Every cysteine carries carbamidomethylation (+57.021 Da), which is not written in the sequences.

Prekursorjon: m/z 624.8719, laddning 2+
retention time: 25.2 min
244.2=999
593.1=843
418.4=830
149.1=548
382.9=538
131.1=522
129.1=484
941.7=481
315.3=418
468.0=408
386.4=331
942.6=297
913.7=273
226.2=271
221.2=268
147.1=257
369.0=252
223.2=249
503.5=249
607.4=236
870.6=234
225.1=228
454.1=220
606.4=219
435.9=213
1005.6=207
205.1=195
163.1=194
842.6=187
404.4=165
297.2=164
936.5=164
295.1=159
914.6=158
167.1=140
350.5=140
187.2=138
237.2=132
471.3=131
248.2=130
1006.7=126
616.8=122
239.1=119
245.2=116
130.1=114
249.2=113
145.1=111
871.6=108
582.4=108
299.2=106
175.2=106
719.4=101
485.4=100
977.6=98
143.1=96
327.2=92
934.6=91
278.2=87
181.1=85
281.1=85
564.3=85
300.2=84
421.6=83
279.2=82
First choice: LRM[Oxidation]PIHAVAPK
Estimated probability: 95%
Modified residues: oxidation on M3
Molecular formula: C56H97N17O13S
Calculated mass: 1247.7172 Da
Error: +9.6 ppm
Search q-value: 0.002
Protein: ATP synthase subunit beta, mitochondrial (Tb427.03.1380, Q9GPE9)
Residues: 139-149
Observed mass: 1247.729 Da
Order taken from the database: L1-H6
Peak assignments:
- 147.1: y1 +K
- 244.2: y2 +P
- 315.3: y3 +A
- 485.4: y5 +AV
- 382.9: b6²⁺
- 418.4: b7²⁺ +A
- 934.6: b8 +V
- 468.0: b8²⁺
- 1005.6: b9 +A
- 129.1: y1-H2O
- 226.2: y2-H2O
- 297.2: y3-H2O
- 1006.7: b9 13C

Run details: The specimen is from Trypanosoma brucei. Recorded for this sample: strain: procyclic form 29-13; material: mitochondrial extract; extract: streptavidin pulldown of biotinylated proteins; genotype: RESC8-TurboID, RESC14 RNAi. The peptides result from digestion with trypsin. Instrument used: Orbitrap Fusion Lumos. Fragmentation used: HCD. Fragment tolerance: 0.5 m/z.